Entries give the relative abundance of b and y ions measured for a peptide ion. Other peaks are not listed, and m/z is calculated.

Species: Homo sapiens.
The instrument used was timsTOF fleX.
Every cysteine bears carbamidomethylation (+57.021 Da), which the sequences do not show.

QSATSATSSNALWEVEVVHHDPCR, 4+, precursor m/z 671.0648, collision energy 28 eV
1305.607 / 242 [b13]
1119.528 / 463 [b12]
1019.484 / 375 [y8]
1017.976 / 162 [y17(2+)]
1006.444 / 536 [b11]
974.460 / 609 [y16(2+)]
935.406 / 176 [b10]
930.944 / 793 [y15(2+)]
920.416 / 66 [y7]
873.923 / 558 [y14(2+)]
838.404 / 500 [y13(2+)]
821.364 / 536 [b9]
821.347 / 279 [y6]
781.862 / 889 [y12(2+)]
734.332 / 316 [b8]
688.822 / 999 [y11(2+)]
684.288 / 73 [y5]
647.299 / 485 [b7]
624.301 / 661 [y10(2+)]
574.767 / 455 [y9(2+)]
547.229 / 367 [y4]
475.215 / 279 [b5]
432.202 / 257 [y3]
335.150 / 176 [y2]

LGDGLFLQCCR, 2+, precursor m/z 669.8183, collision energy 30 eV
1225.545 / 398 [y10]
1168.524 / 292 [y9]
1053.497 / 430 [y8]
1004.487 / 284 [b9]
996.475 / 292 [y7]
883.391 / 999 [y6]
844.456 / 195 [b8]
736.323 / 471 [y5]
716.398 / 73 [b7]
623.239 / 495 [y4]
603.314 / 366 [b6]
495.180 / 73 [y3]
456.245 / 276 [b5]
343.161 / 796 [b4]
335.150 / 398 [y2]

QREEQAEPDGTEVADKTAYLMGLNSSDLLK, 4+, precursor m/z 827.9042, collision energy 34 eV
1540.687 / 137 [b14]
1469.650 / 279 [b13]
1370.582 / 68 [b12]
1241.539 / 58 [b11]
1219.610 / 268 [y23(2+)]
1210.555 / 389 [b22(2+)]
1190.645 / 426 [y11]
1182.045 / 452 [b21(2+)]
1171.083 / 252 [y22(2+)]
1140.492 / 147 [b10]
1116.524 / 368 [b20(2+)]
1083.470 / 168 [b9]
1077.561 / 252 [y10]
1059.982 / 284 [b19(2+)]
1034.535 / 258 [y19(2+)]
978.451 / 358 [b18(2+)]
970.014 / 352 [y18(2+)]
968.443 / 231 [b8]
946.520 / 315 [y9]
942.932 / 205 [b17(2+)]
920.480 / 347 [y17(2+)]
892.408 / 405 [b16(2+)]
889.499 / 242 [y8]
884.961 / 379 [y16(2+)]
871.390 / 500 [b7]
828.361 / 174 [b15(2+)]
827.448 / 352 [y15(2+)]
776.415 / 421 [y7]
770.847 / 379 [b14(2+)]
763.400 / 74 [y14(2+)]
742.348 / 116 [b6]
735.329 / 421 [b13(2+)]
685.795 / 268 [b12(2+)]
677.358 / 315 [y12(2+)]
671.311 / 58 [b5]
662.372 / 373 [y6]
621.273 / 999 [b11(2+)]
595.826 / 342 [y11(2+)]
575.340 / 210 [y5]
539.284 / 337 [y10(2+)]
445.253 / 468 [y8(2+)]
436.199 / 342 [b7(2+)]
373.281 / 147 [y3]

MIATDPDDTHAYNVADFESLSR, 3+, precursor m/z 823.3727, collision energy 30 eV
1169.035 / 406 [y21(2+)]
1137.553 / 414 [y10]
1112.493 / 679 [y20(2+)]
1076.974 / 343 [y19(2+)]
1026.451 / 546 [y18(2+)]
968.937 / 328 [y17(2+)]
960.398 / 234 [b9]
924.442 / 406 [y8]
865.870 / 585 [b16(2+)]
862.897 / 453 [y15(2+)]
853.405 / 546 [y7]
808.357 / 500 [b15(2+)]
805.384 / 476 [y14(2+)]
738.378 / 312 [y6]
686.331 / 265 [y12(2+)]
591.310 / 414 [y5]
584.751 / 507 [b11(2+)]
532.244 / 999 [b5]
512.259 / 562 [y9(2+)]
462.267 / 398 [y4]
375.235 / 289 [y3]
316.169 / 507 [b3]

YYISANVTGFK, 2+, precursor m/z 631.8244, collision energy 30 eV
1116.536 / 486 [b10]
1099.578 / 446 [y10]
936.515 / 810 [y9]
823.431 / 742 [y8]
736.399 / 526 [y7]
440.218 / 999 [b3]
351.203 / 324 [y3]

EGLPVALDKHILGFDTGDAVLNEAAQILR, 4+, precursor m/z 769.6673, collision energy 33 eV
1203.121 / 124 [b23(2+)]
1138.600 / 372 [b22(2+)]
1081.578 / 236 [b21(2+)]
1027.589 / 414 [y9]
1025.036 / 627 [b20(2+)]
975.502 / 999 [b19(2+)]
939.983 / 532 [b18(2+)]
914.505 / 674 [y8]
895.458 / 284 [y17(2+)]
882.470 / 313 [b17(2+)]
853.959 / 130 [b16(2+)]
803.435 / 615 [b15(2+)]
800.462 / 355 [y7]
745.922 / 378 [b14(2+)]
671.420 / 502 [y6]
643.877 / 201 [b12(2+)]
600.383 / 307 [y5]
587.335 / 508 [b11(2+)]
567.314 / 177 [b6]
529.346 / 467 [y4]
514.298 / 479 [y9(2+)]
401.287 / 502 [y3]

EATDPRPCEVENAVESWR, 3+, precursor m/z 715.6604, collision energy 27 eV
1155.510 / 102 [b10]
1056.442 / 222 [b9]
990.464 / 461 [y8]
972.947 / 871 [y16(2+)]
927.399 / 384 [b8]
922.423 / 649 [y15(2+)]
864.910 / 316 [y14(2+)]
861.421 / 563 [y7]
784.854 / 77 [b14(2+)]
747.378 / 410 [y6]
735.320 / 999 [b13(2+)]
699.801 / 658 [b12(2+)]
676.341 / 350 [y5]
642.780 / 700 [b11(2+)]
578.259 / 316 [b10(2+)]
577.273 / 666 [y4]
545.270 / 555 [y9(2+)]
495.736 / 811 [y8(2+)]
464.203 / 897 [b8(2+)]
448.230 / 205 [y3]
431.214 / 879 [y7(2+)]
417.162 / 427 [b4]
361.198 / 461 [y2]
201.087 / 77 [b2]

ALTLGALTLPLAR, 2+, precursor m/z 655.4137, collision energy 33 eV
1125.699 / 431 [y11]
1024.651 / 460 [y10]
911.567 / 999 [y9]
854.546 / 410 [y8]
854.535 / 165 [b9]
783.509 / 489 [y7]
741.451 / 86 [b8]
670.425 / 956 [y6]
640.403 / 367 [b7]
569.377 / 546 [y5]
527.319 / 395 [b6]
456.293 / 481 [y4]
456.282 / 970 [b5]
399.260 / 395 [b4]
359.240 / 575 [y3]
286.176 / 439 [b3]